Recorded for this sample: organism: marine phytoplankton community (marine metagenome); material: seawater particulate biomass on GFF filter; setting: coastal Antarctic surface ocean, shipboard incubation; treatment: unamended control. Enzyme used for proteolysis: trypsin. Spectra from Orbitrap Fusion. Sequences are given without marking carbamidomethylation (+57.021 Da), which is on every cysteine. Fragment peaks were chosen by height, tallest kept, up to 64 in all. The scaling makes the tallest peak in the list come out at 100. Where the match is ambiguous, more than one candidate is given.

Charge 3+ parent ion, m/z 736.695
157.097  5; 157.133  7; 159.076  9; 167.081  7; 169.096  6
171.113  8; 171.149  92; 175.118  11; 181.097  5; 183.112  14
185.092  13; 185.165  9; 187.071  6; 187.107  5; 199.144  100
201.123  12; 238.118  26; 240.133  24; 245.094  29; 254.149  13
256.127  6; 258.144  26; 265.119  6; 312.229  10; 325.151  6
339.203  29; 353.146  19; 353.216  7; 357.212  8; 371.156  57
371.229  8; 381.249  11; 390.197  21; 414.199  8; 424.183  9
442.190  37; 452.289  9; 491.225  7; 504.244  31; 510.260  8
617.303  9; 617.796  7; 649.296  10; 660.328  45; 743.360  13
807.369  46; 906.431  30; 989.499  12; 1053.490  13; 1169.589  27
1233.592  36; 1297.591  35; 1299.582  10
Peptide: VVISAPSADAPM[Oxidation]FVM[Oxidation]GVNNEK
Reliability: fairly confident, 90%
Mods: oxidation on M12 and oxidation on M15
Monoisotopic mass: 2207.0602 Da
Matched intensity: 76%
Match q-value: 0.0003
Measured neutral mass: 2207.063 Da
Order not shown by the fragments: S4-A10, P11-M12, G16-V17, N19-K21
Marked peaks: y(3)+ (390.197) | y(4)+ (504.244) | y(6)+ (660.328) | y(7)+ (807.369) | y(8)+ (906.431) | y(9)+ (1053.490) | y(11)+ (1297.591) | y(11)++ (649.296) | b(2)+ (199.144) | b(3)+ (312.229) | y(2)-H2O+ (258.144) | y(9)-CH4SO+ (989.499) | y(11)-CH4SO+ (1233.592) | y(11)-CH4SO++ (617.303) | b(4)-H2O+ (381.249) | b(5)-H2O+ (452.289) | a(2)+ (171.149) | internal-GV (157.097) | internal-SA (159.076) | internal-PS-H2O (167.081) | internal-AP (169.096) | internal-IS-H2O (183.112) | internal-PS (185.092) | internal-AD (187.071) | internal-IS (201.123) | internal-SAP-H2O (238.118) | internal-PM[Oxidation] (245.094) | internal-SAP (256.127) | internal-PSAD (371.156) | internal-VISA (371.229) | internal-PSADA (442.190)